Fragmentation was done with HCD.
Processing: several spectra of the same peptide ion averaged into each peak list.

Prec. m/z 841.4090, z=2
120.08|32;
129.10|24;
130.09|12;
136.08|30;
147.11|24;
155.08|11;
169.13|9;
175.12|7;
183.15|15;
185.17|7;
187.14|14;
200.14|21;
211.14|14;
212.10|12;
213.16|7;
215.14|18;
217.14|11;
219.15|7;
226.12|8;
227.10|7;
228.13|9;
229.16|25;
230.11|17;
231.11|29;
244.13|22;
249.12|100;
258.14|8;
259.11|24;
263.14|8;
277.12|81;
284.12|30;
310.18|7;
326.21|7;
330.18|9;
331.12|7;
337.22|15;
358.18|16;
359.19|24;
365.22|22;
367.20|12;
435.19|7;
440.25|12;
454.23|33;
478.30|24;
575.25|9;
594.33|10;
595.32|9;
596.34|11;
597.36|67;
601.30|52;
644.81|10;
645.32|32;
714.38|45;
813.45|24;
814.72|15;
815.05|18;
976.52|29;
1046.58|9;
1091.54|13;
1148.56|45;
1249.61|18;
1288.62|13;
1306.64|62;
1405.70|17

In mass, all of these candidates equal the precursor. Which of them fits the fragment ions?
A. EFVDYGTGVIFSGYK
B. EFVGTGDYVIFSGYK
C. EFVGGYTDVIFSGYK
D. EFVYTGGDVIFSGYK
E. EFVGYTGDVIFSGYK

Option B. Matched b and y fragment ions: 10 for A, 14 for B, 11 for C, 10 for D and 11 for E.

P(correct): 99%
Ions assigned:
y1	147.11
y2	310.18
y3	367.20
y4	454.23
y5	601.30
y6	714.38
y7	813.45
y8	976.52
y9	1091.54
y10	1148.56
y11	1249.61
y12	1306.64
y13	1405.70
b2	277.12
y1-H2O	129.10
y1-NH3	130.09
y12-H2O	1288.62
y12-H2O^2+	644.81
b2-H2O	259.11
b3-H2O	358.18
a2	249.12
int(VI-CO)	185.17
int(VI)	213.16
int(VGT)	258.14
int(YV)	263.14
int(GTGD)	331.12
int(GDYV)	435.19
F immonium	120.08
Y immonium	136.08